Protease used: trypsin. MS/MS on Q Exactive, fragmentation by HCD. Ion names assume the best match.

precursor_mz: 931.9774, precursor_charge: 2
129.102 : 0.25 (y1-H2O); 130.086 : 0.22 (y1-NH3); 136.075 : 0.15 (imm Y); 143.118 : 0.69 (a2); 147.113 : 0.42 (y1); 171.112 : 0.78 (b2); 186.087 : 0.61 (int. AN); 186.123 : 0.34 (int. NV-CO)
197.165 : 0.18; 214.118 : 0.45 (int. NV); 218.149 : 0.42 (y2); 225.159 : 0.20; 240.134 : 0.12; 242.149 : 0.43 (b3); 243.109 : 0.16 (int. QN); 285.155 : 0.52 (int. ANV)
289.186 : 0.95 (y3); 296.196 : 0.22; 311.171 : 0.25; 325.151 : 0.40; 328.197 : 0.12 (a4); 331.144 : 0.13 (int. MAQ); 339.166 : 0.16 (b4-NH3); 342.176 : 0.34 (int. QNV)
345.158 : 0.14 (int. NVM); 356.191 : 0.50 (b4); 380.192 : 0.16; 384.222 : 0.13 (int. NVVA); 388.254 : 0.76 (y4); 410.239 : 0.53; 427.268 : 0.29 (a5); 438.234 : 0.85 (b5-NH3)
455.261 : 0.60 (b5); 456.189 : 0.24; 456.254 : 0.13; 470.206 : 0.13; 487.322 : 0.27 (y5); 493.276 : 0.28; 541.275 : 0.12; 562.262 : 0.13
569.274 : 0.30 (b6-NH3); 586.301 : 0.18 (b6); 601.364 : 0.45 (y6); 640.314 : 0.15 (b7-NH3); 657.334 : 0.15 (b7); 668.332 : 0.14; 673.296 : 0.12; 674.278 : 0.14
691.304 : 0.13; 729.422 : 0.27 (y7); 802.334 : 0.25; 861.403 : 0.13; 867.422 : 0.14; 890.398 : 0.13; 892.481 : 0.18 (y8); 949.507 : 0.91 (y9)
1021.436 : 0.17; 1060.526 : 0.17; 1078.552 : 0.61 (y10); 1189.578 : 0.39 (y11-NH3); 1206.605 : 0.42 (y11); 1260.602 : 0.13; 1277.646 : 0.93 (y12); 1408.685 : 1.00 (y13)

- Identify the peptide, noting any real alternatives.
  GIANVMAQEGYQNVVAAK - 0.99

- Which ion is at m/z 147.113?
  Ion y1 is the peak at m/z 147.113: the last residue (K), charge 1+.